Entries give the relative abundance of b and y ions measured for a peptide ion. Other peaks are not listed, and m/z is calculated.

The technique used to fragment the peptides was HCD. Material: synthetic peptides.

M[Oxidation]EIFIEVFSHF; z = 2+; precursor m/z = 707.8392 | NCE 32
```
166.086 (19%) y1
277.085 (64%) b2
303.145 (38%) y2
390.169 (100%) b3
537.238 (33%) b4
537.246 (33%) y4
636.314 (18%) y5
765.357 (27%) y6
878.433 (31%) b7
878.441 (31%) y7
1025.501 (56%) b8
1025.509 (56%) y8
1138.593 (21%) y9
1267.636 (3%) y10
```

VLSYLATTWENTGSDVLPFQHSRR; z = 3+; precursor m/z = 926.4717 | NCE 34
```
175.119 (49%) y1
213.160 (61%) b2
300.192 (30%) b3
418.252 (5%) y3
463.255 (8%) b4
464.249 (23%) y7++
520.791 (5%) y8++
570.325 (50%) y9++
683.370 (5%) y5
699.865 (14%) y12++
750.389 (17%) y13++
807.411 (31%) y14++
830.438 (5%) y6
871.932 (19%) y15++
964.972 (52%) y16++
1015.496 (43%) y17++
1066.019 (73%) y18++
1101.538 (100%) y19++
1139.643 (26%) y9
1158.080 (36%) y20++
1239.612 (13%) y21++
1283.128 (52%) y22++
1339.670 (6%) y23++
```

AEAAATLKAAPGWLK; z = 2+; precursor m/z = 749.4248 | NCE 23
```
147.113 (34%) y1
201.087 (19%) b2
260.197 (41%) y2
272.124 (34%) b3
343.161 (32%) b4
414.198 (20%) b5
446.276 (4%) y3
503.298 (2%) y4
515.246 (24%) b6
542.829 (16%) y10++
578.348 (22%) y11++
600.350 (93%) y5
613.866 (27%) y12++
619.830 (15%) b13++
628.330 (22%) b7
649.385 (100%) y13++
671.388 (42%) y6
676.372 (9%) b14++
713.906 (7%) y14++
742.425 (89%) y7
756.425 (8%) b8
827.462 (32%) b9
870.520 (70%) y8
898.499 (63%) b10
983.604 (30%) y9
1052.573 (3%) b12
1084.651 (43%) y10
1155.688 (20%) y11
1226.726 (4%) y12
1238.653 (22%) b13
1297.763 (7%) y13
1351.737 (17%) b14
```

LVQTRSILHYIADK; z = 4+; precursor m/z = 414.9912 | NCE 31
```
147.113 (74%) y1
213.160 (20%) b2
262.140 (44%) y2
333.177 (79%) y3
341.218 (2%) b3
343.203 (5%) b6++
350.214 (2%) b9+++
373.695 (59%) y6++
430.237 (4%) y7++
439.582 (12%) y11+++
442.263 (2%) b11+++
442.266 (2%) b4
446.261 (64%) y4
482.268 (96%) y12+++
486.779 (7%) y8++
515.291 (97%) y13+++
524.817 (6%) b9++
530.295 (5%) y9++
606.348 (16%) b10++
609.324 (100%) y5
658.870 (27%) y11++
685.399 (30%) b6
722.899 (18%) y12++
746.383 (32%) y6
798.483 (93%) b7
859.467 (5%) y7
911.567 (10%) b8
```

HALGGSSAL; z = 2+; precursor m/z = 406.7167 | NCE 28
```
132.102 (100%) y1
203.139 (32%) y2
209.103 (28%) b2
218.619 (3%) b5++
290.171 (1%) y3
305.651 (1%) b7++
322.187 (9%) b3
379.209 (9%) b4
436.230 (16%) b5
523.262 (16%) b6
610.294 (54%) b7
681.331 (60%) b8
```

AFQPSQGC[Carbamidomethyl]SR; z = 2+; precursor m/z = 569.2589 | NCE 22
```
175.119 (1%) y1
219.113 (15%) b2
262.151 (1%) y2
304.134 (1%) y5++
347.171 (32%) b3
347.650 (1%) y6++
396.177 (11%) y7++
422.182 (1%) y3
444.224 (1%) b4
460.206 (28%) y8++
479.203 (5%) y4
531.256 (1%) b5
533.740 (2%) y9++
607.262 (2%) y5
659.315 (1%) b6
694.294 (2%) y6
716.336 (1%) b7
791.346 (100%) y7
876.367 (1%) b8
919.405 (6%) y8
963.399 (1%) b9
```

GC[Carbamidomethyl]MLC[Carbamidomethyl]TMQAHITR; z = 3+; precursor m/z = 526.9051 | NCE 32
```
175.119 (50%) y1
218.059 (67%) b2
263.658 (5%) y4++
276.167 (18%) y2
349.100 (15%) b3
389.251 (19%) y3
428.727 (12%) y7++
479.250 (22%) y8++
526.310 (100%) y4
559.266 (64%) y9++
597.347 (33%) y5
615.808 (45%) y10++
681.328 (22%) y11++
725.405 (43%) y6
856.446 (35%) y7
957.493 (43%) y8
1117.524 (23%) y9
1230.608 (4%) y10
```

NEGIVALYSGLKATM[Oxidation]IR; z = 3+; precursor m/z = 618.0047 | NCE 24
```
175.119 (1%) y1
244.093 (40%) b2
288.203 (1%) y2
301.114 (27%) b3
414.198 (17%) b4
435.238 (1%) y3
453.266 (1%) y8++
496.781 (2%) y9++
513.267 (4%) b5
536.286 (1%) y4
578.313 (8%) y10++
584.304 (1%) b6
607.323 (6%) y5
634.855 (12%) y11++
670.374 (44%) y12++
697.388 (1%) b7
719.908 (100%) y13++
735.418 (1%) y6
776.450 (12%) y14++
804.961 (100%) y15++
860.451 (1%) b8
869.482 (3%) y16++
905.524 (1%) y8
992.556 (2%) y9
1155.619 (1%) y10
1268.703 (1%) y11
```

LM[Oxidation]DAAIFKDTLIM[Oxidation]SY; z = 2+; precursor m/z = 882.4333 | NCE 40
```
182.081 (44%) y1
261.127 (66%) b2
269.113 (34%) y2
376.154 (100%) b3
416.149 (25%) y3
447.191 (32%) b4
518.228 (41%) b5
529.233 (2%) y4
561.779 (2%) b10++
631.312 (11%) b6
743.364 (1%) y6
752.374 (2%) y13++
778.380 (5%) b7
906.475 (2%) b8
986.486 (2%) y8
1021.502 (3%) b9
1122.550 (6%) b10
1133.555 (2%) y9
1235.634 (3%) b11
```

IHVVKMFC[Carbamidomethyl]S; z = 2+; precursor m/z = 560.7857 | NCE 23
```
251.150 (88%) b2
266.081 (14%) y2
350.219 (32%) b3
413.149 (4%) y3
428.249 (1%) b7++
449.287 (7%) b4
504.244 (92%) y8++
508.264 (22%) b8++
544.189 (3%) y4
577.382 (2%) b5
672.284 (11%) y5
708.423 (4%) b6
771.353 (36%) y6
855.491 (9%) b7
870.421 (100%) y7
1007.480 (2%) y8
```

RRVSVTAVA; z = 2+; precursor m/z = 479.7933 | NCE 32
```
189.123 (21%) y2
250.159 (3%) b4++
260.160 (1%) y3
299.693 (3%) b5++
313.210 (2%) b2
350.217 (22%) b6++
385.735 (96%) b7++
412.278 (2%) b3
435.269 (100%) b8++
598.378 (3%) b5
770.463 (33%) b7
802.478 (2%) y8
```

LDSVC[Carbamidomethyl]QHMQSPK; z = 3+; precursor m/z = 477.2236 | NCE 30
```
147.113 (24%) y1
229.118 (34%) b2
244.166 (49%) y2
316.150 (3%) b3
331.198 (24%) y3
428.211 (3%) y7++
459.256 (17%) y4
508.226 (71%) y8++
557.760 (25%) y9++
590.297 (30%) y5
601.276 (92%) y10++
658.790 (100%) y11++
727.356 (37%) y6
855.414 (18%) y7
1015.445 (36%) y8
```

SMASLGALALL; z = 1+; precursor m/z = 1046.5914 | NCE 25
```
618.292 (31%) b7
731.376 (34%) b8
802.413 (100%) b9
915.497 (63%) b10
```

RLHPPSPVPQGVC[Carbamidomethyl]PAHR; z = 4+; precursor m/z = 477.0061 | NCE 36
```
175.119 (34%) y1
201.124 (2%) b5+++
240.638 (14%) y4++
252.656 (6%) b4++
270.192 (3%) b2
312.178 (8%) y2
320.653 (10%) y5++
344.698 (29%) b6++
383.215 (12%) y3
389.552 (2%) b11+++
393.224 (8%) b7++
398.698 (2%) y7++
407.251 (59%) b3
442.759 (100%) b8++
480.268 (97%) y4
491.285 (4%) b9++
511.253 (7%) y9++
555.314 (7%) b10++
583.825 (16%) b11++
640.298 (61%) y5
688.389 (11%) b6
739.367 (5%) y6
785.442 (1%) b7
796.388 (32%) y7
884.510 (44%) b8
924.447 (4%) y8
1021.500 (5%) y9
1166.643 (2%) b11
```